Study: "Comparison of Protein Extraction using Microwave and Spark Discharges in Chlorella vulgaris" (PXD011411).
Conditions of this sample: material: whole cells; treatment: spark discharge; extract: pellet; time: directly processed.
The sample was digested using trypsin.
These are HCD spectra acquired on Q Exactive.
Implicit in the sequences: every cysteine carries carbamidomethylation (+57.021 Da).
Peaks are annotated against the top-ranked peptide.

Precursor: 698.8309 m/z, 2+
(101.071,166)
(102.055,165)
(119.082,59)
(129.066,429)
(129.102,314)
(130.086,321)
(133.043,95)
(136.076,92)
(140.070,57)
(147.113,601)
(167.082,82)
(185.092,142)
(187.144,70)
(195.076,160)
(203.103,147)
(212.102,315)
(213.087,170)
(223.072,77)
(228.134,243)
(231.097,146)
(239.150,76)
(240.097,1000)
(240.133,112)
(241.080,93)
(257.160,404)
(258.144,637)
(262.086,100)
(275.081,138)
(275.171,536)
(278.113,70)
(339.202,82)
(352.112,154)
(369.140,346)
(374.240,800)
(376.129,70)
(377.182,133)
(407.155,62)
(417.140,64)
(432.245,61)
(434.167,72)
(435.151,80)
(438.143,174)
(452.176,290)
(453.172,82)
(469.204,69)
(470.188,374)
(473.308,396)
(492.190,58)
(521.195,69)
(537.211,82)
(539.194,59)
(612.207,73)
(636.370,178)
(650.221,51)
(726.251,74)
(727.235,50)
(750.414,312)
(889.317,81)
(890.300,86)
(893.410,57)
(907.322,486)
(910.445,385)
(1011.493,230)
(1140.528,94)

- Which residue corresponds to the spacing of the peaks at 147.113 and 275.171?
  The spacing of 128.058 matches glutamine (Q), whose residue mass is 128.059.

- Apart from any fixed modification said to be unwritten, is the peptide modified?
  No, none to report.

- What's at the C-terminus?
  Lysine (K).

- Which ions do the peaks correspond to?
  - a1+, 101.071
- Imm-E, 102.055
- y1-H2O+, 129.102
- y1-NH3+, 130.086
- Imm-C(cam), 133.043
- Imm-Y, 136.076
- y1+, 147.113
- int. ET-CO, 203.103
- int. ET-H2O, 213.087
- int. VQ, 228.134
- int. ET, 231.097
- b2-NH3+, 240.097
- y2-H2O+, 257.160
- y2-NH3+, 258.144
- int. TC, 262.086
- int. CN, 275.081
- y2+, 275.171
- int. NY, 278.113
- b3-NH3+, 369.140
- y3+, 374.240
- int. TCN, 376.129
- int. NYV, 377.182
- int. CNY, 438.143
- b4-H2O+, 469.204
- b4-NH3+, 470.188
- y4+, 473.308
- int. CNYV, 537.211
- int. TCNY, 539.194
- y5+, 636.370
- y6+, 750.414
- y7-NH3+, 893.410
- b7-NH3+, 907.322
- y7+, 910.445
- y8+, 1011.493
- y9+, 1140.528

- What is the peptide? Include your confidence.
  1. QQETCNYVVQK - very high, 99%

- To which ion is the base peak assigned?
  Peak m/z 240.097 -> b2-NH3+: the first 2 residues (QQ), charge 1+ after loss of ammonia.